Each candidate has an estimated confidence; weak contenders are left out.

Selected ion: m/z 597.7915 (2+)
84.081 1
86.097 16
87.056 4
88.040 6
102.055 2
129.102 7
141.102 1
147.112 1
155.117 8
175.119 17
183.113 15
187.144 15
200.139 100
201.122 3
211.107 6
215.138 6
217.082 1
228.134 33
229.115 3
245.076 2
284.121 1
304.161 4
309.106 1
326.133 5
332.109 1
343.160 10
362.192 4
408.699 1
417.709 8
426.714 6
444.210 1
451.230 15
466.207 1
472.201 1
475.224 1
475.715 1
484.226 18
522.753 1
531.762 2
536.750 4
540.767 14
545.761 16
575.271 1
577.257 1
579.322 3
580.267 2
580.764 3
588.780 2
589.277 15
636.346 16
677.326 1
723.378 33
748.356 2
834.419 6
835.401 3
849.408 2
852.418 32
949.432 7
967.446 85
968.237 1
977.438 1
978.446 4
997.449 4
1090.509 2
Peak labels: 175.12 -> y1 +R, 304.16 -> y2 +E, 451.23 -> y3 +F, 579.32 -> y4 +K, 636.35 -> y5 +G, 723.38 -> y6 +S, 362.19 -> y6^2, 852.42 -> y7 +E, 426.71 -> y7^2, 967.45 -> y8 +D, 484.23 -> y8^2, 540.77 -> y9^2 +L, 228.13 -> b2 +NL, 343.16 -> b3 +D, 472.20 -> b4 +E, 417.71 -> y7-18^2, 949.43 -> y8-18, 475.22 -> y8-18^2, 475.72 -> y8-17^2, 531.76 -> y9-18^2, 211.11 -> b2-17, 326.13 -> b3-17, 87.06 -> a1, 200.14 -> a2, 444.21 -> a4, 588.78 -> prec-18^2, 589.28 -> prec-17^2, 201.12 -> internal-LD-28, 217.08 -> internal-ES, 229.12 -> internal-LD, 245.08 -> internal-DE, 332.11 -> internal-DES, 84.08 -> K-17 immonium, 86.10 -> L/I immonium, 88.04 -> D immonium, 102.06 -> E immonium
Possible peptides:
1) NLDESGKFER (confidence 0.99)
PTMs: none
Intensity explained: 81%
Cleavages seen: 9 of 9
Precursor neutral mass: 1193.568 Da
Residues whose order the peaks leave open: none

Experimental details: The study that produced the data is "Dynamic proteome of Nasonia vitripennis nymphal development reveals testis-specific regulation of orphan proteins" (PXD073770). The sample originates from Nasonia vitripennis. Digested with trypsin. The mass spectrometer used for acquisition was Q Exactive HF.